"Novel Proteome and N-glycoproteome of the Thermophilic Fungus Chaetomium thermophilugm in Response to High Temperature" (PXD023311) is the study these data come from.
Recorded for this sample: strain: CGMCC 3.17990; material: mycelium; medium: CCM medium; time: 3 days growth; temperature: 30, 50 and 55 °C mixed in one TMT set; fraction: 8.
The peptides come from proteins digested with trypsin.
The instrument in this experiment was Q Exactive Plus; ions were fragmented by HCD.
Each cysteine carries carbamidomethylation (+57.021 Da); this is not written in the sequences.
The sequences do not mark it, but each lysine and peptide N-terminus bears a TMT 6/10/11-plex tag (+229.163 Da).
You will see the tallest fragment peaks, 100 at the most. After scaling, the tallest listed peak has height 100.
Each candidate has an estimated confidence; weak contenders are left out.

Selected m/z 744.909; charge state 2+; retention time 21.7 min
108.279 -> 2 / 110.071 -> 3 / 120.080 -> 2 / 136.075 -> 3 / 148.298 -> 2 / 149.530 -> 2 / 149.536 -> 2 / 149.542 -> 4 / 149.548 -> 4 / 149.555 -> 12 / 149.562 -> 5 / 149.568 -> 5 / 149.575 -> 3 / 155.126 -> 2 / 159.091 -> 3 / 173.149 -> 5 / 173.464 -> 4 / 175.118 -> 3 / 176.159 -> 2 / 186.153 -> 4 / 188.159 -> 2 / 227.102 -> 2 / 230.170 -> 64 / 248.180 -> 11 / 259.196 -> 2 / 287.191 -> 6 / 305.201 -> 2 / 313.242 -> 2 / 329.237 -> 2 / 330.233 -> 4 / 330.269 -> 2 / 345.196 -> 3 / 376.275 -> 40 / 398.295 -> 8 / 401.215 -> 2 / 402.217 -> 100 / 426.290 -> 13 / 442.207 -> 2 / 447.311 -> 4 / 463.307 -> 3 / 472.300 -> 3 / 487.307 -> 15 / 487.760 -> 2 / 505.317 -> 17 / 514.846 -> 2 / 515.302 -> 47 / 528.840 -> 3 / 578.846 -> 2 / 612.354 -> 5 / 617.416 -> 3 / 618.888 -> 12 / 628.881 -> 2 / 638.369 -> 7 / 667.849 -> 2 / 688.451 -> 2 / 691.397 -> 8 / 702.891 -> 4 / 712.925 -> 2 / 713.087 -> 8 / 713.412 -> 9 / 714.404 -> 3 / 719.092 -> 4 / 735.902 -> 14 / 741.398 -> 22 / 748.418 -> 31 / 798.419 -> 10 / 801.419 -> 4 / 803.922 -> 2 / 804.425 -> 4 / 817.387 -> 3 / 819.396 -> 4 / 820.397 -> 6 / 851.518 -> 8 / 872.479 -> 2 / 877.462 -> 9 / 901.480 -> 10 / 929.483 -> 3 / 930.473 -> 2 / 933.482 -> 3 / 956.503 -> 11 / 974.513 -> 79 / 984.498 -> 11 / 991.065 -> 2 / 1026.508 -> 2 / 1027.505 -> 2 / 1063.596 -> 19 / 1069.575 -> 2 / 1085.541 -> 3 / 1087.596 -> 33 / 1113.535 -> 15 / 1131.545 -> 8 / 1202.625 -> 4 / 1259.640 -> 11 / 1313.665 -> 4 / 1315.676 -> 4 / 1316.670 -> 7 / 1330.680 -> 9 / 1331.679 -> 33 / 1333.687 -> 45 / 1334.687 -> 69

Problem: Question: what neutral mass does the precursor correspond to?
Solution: 1487.803 Da; that is (m/z − 1.00728) times 2.

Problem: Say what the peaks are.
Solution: 376.28 = y1 +K | 505.32 = y2 +E | 691.40 = y3 +W | 748.42 = y4 +G | 877.46 = y5 +E | 974.51 = y6 +P | 487.76 = y6^2 | 1087.60 = y7 +L | 1202.63 = y8 +D | 287.19 = b1 +G | 402.22 = b2 +D | 515.30 = b3 +L | 612.35 = b4 +P | 741.40 = b5 +E | 798.42 = b6 +G | 984.50 = b7 +W | 1113.54 = b8 +E | 956.50 = y6-18 | 259.20 = a1 | 487.31 = a3 | 1085.54 = a8 | 735.90 = precursor-18^2 | 227.10 = int PE | 159.09 = immonium W | 230.17 = intact tag

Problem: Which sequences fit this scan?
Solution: GDLPEGWEK
Confidence in the match: almost certain

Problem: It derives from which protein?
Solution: Transketolase (CTHT_0066780, G0SGL7, Chaetomium thermophilum), residues 336 to 344.

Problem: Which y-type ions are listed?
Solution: y1, y2, y3, y4, y5, y6, y7 and y8.